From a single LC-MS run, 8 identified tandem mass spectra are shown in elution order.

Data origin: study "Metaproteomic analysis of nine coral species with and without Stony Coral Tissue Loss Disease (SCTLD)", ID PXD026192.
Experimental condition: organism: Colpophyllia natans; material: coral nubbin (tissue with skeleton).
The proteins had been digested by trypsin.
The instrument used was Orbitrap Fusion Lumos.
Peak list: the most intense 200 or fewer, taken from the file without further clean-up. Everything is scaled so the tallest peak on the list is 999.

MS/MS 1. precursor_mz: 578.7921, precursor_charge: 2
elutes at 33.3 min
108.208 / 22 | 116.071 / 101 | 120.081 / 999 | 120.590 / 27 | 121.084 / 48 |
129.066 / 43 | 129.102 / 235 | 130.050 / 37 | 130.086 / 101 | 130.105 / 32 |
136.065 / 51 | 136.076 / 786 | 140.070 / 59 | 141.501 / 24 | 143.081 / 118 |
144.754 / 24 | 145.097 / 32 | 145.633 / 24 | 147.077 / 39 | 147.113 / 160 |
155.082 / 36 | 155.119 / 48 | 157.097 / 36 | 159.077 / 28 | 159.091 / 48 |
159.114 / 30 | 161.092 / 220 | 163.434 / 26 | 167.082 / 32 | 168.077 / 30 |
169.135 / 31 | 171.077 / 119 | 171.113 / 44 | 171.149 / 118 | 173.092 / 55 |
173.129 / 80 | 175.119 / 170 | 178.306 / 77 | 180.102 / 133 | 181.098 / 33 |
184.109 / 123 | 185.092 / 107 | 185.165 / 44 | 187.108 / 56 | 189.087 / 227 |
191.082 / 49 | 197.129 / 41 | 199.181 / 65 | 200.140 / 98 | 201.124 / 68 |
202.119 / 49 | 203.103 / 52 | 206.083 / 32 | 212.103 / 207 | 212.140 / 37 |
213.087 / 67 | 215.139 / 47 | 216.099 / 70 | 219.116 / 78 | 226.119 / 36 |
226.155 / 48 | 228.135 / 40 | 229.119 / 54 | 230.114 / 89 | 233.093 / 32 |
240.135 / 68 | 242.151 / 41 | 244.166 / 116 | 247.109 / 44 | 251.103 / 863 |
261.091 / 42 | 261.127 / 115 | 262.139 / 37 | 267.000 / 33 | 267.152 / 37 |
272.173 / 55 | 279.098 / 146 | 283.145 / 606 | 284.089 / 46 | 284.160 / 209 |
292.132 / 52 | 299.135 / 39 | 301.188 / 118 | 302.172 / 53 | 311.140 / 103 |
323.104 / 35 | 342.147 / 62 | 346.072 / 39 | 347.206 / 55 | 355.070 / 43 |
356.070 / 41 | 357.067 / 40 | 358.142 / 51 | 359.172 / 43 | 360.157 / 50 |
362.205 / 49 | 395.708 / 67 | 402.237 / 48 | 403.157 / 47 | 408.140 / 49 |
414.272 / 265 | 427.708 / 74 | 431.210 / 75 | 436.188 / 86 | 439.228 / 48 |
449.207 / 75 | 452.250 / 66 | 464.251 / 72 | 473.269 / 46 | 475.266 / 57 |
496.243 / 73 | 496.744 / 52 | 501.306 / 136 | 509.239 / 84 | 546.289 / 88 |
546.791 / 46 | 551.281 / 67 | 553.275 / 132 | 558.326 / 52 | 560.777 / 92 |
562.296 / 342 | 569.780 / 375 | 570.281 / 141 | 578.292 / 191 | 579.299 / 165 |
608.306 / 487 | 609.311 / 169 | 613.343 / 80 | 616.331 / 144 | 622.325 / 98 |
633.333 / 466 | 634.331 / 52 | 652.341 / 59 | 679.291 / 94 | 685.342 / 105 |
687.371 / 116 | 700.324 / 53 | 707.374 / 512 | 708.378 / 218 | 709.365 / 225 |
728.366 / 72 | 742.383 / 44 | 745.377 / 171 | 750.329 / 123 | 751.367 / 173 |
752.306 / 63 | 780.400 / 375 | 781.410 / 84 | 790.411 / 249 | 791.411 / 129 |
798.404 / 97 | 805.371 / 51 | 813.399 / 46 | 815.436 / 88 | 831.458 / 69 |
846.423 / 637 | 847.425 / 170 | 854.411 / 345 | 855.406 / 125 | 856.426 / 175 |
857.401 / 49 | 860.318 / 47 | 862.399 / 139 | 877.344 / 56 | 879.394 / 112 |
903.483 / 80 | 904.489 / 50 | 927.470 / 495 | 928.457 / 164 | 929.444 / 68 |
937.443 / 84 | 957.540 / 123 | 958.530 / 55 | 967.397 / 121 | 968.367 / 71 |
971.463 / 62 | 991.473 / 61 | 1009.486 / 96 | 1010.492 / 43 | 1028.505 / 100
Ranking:
1. QTFFASQATR, probability 99%
Formula: C51H77N15O16 | Mass error: +2.1 ppm | Intensity explained: 17% | Measured neutral mass: 1155.570 Da
Interpreted peaks: 120.081: imm(F) | 121.084: imm(F) iso1 | 175.119: y1+ | 202.119: a2+ | 212.103: b2-H2O+ | 213.087: b2-NH3+ | 230.114: b2+ | 347.206: y3+ | 359.172: b3-H2O+ | 360.157: b3-NH3+ | 475.266: y4+ | 562.296: y5+ | 633.333: y6+ | 634.331: y6+ iso1 | 780.400: y7+ | 781.410: y7+ iso1 | 927.470: y8+

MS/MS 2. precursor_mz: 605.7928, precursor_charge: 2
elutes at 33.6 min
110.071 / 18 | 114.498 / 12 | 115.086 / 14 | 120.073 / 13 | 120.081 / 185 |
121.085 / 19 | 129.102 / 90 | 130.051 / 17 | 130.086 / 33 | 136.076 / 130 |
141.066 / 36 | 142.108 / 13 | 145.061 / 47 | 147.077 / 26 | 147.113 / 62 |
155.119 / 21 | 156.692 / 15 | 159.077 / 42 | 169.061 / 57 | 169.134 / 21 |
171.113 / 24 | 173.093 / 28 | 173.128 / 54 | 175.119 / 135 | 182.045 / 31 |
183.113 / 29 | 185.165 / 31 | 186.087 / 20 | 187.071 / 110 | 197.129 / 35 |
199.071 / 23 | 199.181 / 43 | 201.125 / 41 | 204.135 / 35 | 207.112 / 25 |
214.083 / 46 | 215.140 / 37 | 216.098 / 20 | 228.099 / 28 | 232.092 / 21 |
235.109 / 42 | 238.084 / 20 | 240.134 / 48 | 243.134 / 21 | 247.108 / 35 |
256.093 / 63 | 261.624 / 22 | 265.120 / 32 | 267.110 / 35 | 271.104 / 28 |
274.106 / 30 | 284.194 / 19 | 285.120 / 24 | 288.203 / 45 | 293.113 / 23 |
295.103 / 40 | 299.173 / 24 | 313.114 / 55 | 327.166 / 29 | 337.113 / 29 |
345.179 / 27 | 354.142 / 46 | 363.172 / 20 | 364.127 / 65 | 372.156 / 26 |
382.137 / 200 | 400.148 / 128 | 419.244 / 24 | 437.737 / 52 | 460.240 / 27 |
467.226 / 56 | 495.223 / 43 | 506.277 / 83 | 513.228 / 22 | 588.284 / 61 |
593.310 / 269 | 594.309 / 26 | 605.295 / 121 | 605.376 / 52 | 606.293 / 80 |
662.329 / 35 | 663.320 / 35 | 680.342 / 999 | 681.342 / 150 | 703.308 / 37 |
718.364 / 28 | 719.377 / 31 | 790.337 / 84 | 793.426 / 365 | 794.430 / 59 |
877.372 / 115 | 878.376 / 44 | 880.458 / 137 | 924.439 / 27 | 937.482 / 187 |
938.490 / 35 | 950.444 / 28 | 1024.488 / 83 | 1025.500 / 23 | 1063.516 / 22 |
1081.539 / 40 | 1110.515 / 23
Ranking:
1. EGSGSISSSMLR, probability 99%
Formula: C47H83N15O20S | Mass error: +4.2 ppm | Intensity explained: 54% | Measured neutral mass: 1209.571 Da
Interpreted peaks: 145.061: int GS | 159.077: a2+ | 169.061: b2-H2O+ | 173.128: int SI-CO | 175.119: y1+ | 183.113: int SI-H2O | 187.071: b2+ | 201.125: int SI | 214.083: int SGS-H2O | 232.092: int SGS | 256.093: b3-H2O+ | 274.106: b3+ | 288.203: y2+ | 313.114: b4-H2O+ | 345.179: int SGSI | 400.148: b5-H2O+ | 419.244: y3+ | 460.240: y9-H2O++ | 506.277: y4+ | 513.228: b6-H2O+ | 593.310: y5+ | 594.309: y5+ iso1 | 662.329: y6-H2O+ | 663.320: y6-NH3+ | 680.342: y6+ | 681.342: y6+ iso1 | 793.426: y7+ | 794.430: y7+ iso1 | 880.458: y8+ | 937.482: y9+ | 938.490: y9+ iso1 | 1063.516: y11-H2O+ | 1081.539: y11+

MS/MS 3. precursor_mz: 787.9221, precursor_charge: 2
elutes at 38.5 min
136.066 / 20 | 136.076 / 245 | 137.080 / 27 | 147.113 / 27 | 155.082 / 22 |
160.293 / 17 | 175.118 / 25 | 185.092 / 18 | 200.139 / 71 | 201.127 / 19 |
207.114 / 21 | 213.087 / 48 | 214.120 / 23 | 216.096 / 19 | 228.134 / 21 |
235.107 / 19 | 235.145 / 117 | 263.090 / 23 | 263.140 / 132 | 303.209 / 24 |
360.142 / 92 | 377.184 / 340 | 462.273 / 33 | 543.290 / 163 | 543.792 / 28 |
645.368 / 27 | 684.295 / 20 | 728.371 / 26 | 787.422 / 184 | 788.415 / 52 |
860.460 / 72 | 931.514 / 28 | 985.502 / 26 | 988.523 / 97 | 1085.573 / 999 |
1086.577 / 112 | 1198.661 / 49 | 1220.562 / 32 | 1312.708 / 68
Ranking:
1. YVNLPGASQGNVVTR, probability 99%
Formula: C68H111N21O22 | Mass error: +5.3 ppm | Intensity explained: 78% | Measured neutral mass: 1573.830 Da
Interpreted peaks: 136.076: imm(Y) | 137.080: imm(Y) iso1 | 155.082: int PG | 175.118: y1+ | 200.139: int NL-CO | 214.120: int VN | 228.134: int NL | 235.145: a2+ | 263.140: b2+ | 377.184: b3+ | 543.290: y11++ | 543.792: y11++ iso1 | 645.368: y6+ | 860.460: y8+ | 988.523: y10+ | 1085.573: y11+ | 1086.577: y11+ iso1 | 1198.661: y12+ | 1312.708: y13+

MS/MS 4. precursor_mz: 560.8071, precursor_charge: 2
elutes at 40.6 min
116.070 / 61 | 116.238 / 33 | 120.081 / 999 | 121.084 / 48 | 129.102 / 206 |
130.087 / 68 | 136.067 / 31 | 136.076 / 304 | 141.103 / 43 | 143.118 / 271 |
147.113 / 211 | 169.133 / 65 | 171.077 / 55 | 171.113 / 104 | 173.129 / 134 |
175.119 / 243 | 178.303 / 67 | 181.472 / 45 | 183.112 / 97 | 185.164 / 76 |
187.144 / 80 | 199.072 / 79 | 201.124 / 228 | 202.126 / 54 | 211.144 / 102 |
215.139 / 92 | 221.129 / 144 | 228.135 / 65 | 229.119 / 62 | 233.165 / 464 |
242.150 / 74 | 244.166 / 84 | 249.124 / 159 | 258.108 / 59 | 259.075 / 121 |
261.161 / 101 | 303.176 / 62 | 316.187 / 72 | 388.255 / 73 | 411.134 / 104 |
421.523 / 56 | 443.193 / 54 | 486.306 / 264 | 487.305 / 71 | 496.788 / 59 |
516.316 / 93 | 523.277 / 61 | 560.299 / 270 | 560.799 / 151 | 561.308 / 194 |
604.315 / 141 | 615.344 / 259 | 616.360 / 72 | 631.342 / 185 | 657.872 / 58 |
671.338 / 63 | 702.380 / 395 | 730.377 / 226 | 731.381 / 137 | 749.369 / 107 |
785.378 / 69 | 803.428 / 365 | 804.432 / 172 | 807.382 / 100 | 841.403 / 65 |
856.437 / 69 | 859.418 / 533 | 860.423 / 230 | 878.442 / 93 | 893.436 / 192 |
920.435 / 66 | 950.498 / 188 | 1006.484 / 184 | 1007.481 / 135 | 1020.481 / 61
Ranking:
1. GLFTADQQLK, probability 99%
Formula: C50H81N13O16 | Mass error: +6.4 ppm | Intensity explained: 31% | Measured neutral mass: 1119.600 Da
Interpreted peaks: 120.081: imm(F) | 121.084: imm(F) iso1 | 129.102: y1-H2O+ | 130.087: y1-NH3+ | 143.118: a2+ | 147.113: y1+ | 171.113: b2+ | 388.255: y3+ | 516.316: y4+ | 631.342: y5+ | 702.380: y6+ | 803.428: y7+ | 804.432: y7+ iso1 | 950.498: y8+

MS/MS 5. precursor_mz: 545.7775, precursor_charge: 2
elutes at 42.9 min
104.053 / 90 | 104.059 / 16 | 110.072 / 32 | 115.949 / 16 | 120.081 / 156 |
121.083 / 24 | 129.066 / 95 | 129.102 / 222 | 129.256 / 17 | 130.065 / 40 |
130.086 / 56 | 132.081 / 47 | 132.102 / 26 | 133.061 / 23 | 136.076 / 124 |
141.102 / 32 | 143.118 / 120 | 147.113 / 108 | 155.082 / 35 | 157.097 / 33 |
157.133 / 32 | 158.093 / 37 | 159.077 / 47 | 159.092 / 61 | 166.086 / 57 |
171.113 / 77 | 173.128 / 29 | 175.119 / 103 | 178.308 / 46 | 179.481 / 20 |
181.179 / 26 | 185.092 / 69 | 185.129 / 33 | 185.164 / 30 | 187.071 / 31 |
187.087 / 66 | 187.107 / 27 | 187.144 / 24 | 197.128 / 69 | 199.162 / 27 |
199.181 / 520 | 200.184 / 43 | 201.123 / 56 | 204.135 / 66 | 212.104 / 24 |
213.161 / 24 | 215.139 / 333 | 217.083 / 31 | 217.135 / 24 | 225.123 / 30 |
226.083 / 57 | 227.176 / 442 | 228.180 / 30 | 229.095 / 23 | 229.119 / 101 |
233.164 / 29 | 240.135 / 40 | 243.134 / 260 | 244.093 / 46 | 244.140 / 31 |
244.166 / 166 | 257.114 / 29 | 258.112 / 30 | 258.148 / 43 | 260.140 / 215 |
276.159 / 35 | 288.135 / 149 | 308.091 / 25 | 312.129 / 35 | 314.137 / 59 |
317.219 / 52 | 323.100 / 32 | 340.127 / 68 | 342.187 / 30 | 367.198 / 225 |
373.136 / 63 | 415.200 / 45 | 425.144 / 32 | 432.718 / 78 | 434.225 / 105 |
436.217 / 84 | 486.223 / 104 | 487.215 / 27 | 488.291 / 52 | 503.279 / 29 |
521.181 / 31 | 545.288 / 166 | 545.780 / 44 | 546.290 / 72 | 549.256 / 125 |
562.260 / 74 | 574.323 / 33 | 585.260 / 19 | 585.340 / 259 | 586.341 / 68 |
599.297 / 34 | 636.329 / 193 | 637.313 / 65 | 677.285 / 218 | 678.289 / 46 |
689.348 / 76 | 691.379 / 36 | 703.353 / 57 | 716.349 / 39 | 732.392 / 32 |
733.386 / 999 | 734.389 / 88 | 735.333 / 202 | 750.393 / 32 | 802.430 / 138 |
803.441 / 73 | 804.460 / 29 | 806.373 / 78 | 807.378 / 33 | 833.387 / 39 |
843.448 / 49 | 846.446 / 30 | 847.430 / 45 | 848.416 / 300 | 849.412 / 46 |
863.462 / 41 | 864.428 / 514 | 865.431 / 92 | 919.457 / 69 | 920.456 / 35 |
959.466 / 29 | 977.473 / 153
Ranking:
1. LELWDSAEK, probability 98%
Formula: C49H75N11O17 | Mass error: +5.7 ppm | Intensity explained: 19% | Measured neutral mass: 1089.540 Da
Interpreted peaks: 129.102: y1-H2O+ | 130.086: y1-NH3+ | 147.113: y1+ | 159.092: imm(W) | 215.139: a2+ | 225.123: b2-H2O+ | 243.134: b2+ | 244.140: b2+ iso1 | 258.148: y2-H2O+ | 276.159: y2+ | 434.225: y4+ | 549.256: y5+ | 735.333: y6+ | 848.416: y7+ | 977.473: y8+

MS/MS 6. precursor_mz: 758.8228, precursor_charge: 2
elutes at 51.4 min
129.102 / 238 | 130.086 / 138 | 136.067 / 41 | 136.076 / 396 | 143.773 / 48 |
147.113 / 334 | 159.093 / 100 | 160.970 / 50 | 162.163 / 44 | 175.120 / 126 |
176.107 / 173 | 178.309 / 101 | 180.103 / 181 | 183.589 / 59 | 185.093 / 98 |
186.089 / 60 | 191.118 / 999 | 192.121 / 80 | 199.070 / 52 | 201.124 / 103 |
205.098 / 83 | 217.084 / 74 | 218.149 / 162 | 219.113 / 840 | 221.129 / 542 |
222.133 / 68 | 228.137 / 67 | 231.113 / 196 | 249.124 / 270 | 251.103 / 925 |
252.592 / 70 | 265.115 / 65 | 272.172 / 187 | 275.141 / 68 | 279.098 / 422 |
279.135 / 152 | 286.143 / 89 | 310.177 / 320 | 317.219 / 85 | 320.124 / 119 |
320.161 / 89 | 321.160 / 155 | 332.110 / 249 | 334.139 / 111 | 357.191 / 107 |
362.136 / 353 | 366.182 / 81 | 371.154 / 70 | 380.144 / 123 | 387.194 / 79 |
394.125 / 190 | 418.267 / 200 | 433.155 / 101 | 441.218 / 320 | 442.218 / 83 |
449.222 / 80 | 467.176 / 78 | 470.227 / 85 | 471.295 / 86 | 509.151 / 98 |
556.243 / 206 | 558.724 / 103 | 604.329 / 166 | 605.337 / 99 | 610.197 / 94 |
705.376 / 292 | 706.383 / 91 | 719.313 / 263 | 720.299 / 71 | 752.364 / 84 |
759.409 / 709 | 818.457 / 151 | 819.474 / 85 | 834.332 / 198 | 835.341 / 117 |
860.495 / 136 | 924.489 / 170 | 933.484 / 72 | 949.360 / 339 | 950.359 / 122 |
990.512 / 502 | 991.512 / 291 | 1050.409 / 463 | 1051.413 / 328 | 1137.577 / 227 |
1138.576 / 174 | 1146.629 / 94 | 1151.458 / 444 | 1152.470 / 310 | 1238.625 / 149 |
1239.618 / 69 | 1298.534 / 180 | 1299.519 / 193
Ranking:
1. FAFTTDDYDMYK, probability 99%
Formula: C70H93N13O23S | Mass error: +5.4 ppm | Intensity explained: 42% | Measured neutral mass: 1515.631 Da
Interpreted peaks: 129.102: y1-H2O+ | 130.086: y1-NH3+ | 136.076: imm(Y) | 147.113: y1+ | 191.118: a2+ | 192.121: a2+ iso1 | 219.113: b2+ | 310.177: y2+ | 320.161: int AFT | 332.110: int TDD | 366.182: b3+ | 394.125: int DDY | 433.155: int TTDD | 441.218: y3+ | 442.218: y3+ iso1 | 449.222: b4-H2O+ | 509.151: int DDYD | 556.243: y4+ | 719.313: y5+ | 834.332: y6+ | 835.341: y6+ iso1 | 949.360: y7+ | 950.359: y7+ iso1 | 1050.409: y8+ | 1051.413: y8+ iso1 | 1151.458: y9+ | 1152.470: y9+ iso1 | 1298.534: y10+

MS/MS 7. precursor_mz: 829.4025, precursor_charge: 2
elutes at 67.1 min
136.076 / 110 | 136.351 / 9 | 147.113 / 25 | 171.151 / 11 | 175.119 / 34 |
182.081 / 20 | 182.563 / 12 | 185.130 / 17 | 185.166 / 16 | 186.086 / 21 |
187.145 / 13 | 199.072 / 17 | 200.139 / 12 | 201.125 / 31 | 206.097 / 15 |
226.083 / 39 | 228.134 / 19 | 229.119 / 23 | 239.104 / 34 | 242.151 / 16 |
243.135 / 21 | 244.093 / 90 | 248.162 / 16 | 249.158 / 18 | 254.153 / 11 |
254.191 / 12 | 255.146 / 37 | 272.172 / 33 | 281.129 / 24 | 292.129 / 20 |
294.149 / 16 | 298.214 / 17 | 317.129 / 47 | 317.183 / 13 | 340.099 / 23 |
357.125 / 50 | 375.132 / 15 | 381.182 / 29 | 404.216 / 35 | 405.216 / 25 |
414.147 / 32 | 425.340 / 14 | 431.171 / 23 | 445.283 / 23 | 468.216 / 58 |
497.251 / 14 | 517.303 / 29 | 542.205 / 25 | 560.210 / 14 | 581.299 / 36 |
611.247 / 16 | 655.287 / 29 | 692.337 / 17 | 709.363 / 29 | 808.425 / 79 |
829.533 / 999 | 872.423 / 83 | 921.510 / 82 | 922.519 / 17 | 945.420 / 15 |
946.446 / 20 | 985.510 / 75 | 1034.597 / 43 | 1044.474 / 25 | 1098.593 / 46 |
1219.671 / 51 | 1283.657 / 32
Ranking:
1. ENMGQIIYQLSSM(+15.99)K, probability 99%
Formula: C70H116N18O24S2 | Mass error: +3.2 ppm | Intensity explained: 47% | Measured neutral mass: 1656.790 Da
Interpreted peaks: 136.076: imm(Y) | 147.113: y1+ | 186.086: int GQ | 201.125: int LS | 226.083: b2-H2O+ | 242.151: int QI | 244.093: b2+ | 292.129: int YQ | 294.149: y2+ | 317.129: int MGQ | 317.183: y3-CH4SO+ | 357.125: b3-H2O+ | 375.132: b3+ | 381.182: y3+ | 404.216: y4-CH4SO+ | 405.216: int IYQ | 414.147: b4-H2O+ | 431.171: int NMGQ | 468.216: y4+ | 517.303: y5-CH4SO+ | 542.205: b5-H2O+ | 560.210: b5+ | 581.299: y5+ | 655.287: b6-H2O+ | 692.337: y6-NH3+ | 709.363: y6+ | 808.425: y7-CH4SO+ | 872.423: y7+ | 921.510: y8-CH4SO+ | 922.519: y8-CH4SO+ iso1 | 985.510: y8+ | 1034.597: y9-CH4SO+ | 1098.593: y9+ | 1219.671: y11-CH4SO+ | 1283.657: y11+

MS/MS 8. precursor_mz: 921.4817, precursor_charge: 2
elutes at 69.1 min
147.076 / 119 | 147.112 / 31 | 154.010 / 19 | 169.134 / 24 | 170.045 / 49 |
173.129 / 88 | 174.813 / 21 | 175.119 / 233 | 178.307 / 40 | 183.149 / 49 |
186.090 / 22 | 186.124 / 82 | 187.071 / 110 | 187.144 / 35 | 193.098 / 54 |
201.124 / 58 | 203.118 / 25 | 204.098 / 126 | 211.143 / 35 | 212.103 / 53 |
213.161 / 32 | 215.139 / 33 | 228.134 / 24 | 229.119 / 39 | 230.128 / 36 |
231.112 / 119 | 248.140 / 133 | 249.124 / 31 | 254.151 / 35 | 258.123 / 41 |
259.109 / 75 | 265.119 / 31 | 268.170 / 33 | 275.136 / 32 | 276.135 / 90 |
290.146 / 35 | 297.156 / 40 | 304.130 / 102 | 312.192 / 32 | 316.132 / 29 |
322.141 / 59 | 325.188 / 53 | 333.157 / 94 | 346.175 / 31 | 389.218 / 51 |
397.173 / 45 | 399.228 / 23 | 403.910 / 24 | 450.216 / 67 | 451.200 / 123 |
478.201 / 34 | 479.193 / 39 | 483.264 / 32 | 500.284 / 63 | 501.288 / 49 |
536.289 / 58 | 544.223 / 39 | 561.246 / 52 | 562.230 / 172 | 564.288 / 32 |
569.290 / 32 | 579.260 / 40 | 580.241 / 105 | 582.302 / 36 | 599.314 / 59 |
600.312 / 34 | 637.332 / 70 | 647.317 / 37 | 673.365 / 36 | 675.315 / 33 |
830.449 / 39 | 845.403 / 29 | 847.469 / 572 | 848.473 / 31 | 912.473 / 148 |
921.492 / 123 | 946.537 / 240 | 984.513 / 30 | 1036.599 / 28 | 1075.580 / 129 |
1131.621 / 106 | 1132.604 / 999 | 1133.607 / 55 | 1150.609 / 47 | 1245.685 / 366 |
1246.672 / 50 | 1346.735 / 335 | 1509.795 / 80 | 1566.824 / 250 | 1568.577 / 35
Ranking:
1. QFGYTIGEVPITFVDR, probability 99%
Formula: C86H128N20O25 | Mass error: +7.0 ppm | Intensity explained: 67% | Measured neutral mass: 1840.949 Da
Interpreted peaks: 175.119: y1+ | 183.149: int PI-CO | 187.071: int GE | 187.144: int TI-CO | 201.124: int EV-CO | 211.143: int PI | 215.139: int TI | 229.119: int EV | 231.112: int TF-H2O | 248.140: a2+ | 249.124: int TF | 258.123: b2-H2O+ | 259.109: b2-NH3+ | 265.119: int YT | 276.135: b2+ | 290.146: y2+ | 304.130: int GYT-H2O | 312.192: int PIT | 316.132: b3-NH3+ | 322.141: int GYT | 333.157: b3+ | 389.218: y3+ | 399.228: int IGEV | 479.193: b4-NH3+ | 536.289: y4+ | 579.260: b5-H2O+ | 580.241: b5-NH3+ | 637.332: y5+ | 830.449: y7-NH3+ | 847.469: y7+ | 848.473: y7+ iso1 | 912.473: precursor-H2O++ | 946.537: y8+ | 1075.580: y9+ | 1132.604: y10+ | 1133.607: y10+ iso1 | 1245.685: y11+ | 1346.735: y12+ | 1509.795: y13+ | 1566.824: y14+